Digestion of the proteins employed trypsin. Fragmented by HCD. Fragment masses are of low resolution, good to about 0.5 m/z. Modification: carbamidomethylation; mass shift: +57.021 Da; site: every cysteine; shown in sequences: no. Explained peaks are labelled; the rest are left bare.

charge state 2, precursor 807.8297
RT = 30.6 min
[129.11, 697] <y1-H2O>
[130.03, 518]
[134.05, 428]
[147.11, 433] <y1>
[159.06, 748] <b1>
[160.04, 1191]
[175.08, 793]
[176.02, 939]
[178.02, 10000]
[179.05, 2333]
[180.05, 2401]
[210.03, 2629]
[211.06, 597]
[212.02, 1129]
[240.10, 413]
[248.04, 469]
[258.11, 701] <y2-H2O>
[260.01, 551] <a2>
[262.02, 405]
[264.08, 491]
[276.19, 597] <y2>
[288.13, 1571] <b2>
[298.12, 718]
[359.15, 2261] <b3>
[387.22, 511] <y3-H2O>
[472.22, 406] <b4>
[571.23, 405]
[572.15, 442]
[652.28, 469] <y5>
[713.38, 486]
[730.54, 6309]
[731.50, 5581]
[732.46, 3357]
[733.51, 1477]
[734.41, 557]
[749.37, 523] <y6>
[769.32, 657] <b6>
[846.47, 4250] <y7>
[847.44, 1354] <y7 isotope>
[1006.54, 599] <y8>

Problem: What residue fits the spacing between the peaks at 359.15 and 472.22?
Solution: gap=113.07; residue=leucine or isoleucine (L/I); residue mass=113.08

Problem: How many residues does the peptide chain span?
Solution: Length: 13 residues.

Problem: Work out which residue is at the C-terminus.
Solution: Lysine [K].

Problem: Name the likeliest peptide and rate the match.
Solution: (carb)-DEAIHCPPCSEEK (confidence 0.85)

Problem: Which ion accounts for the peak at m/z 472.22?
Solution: m/z 472.22 corresponds to b4, i.e. the first 4 residues (DEAI), charge 1+.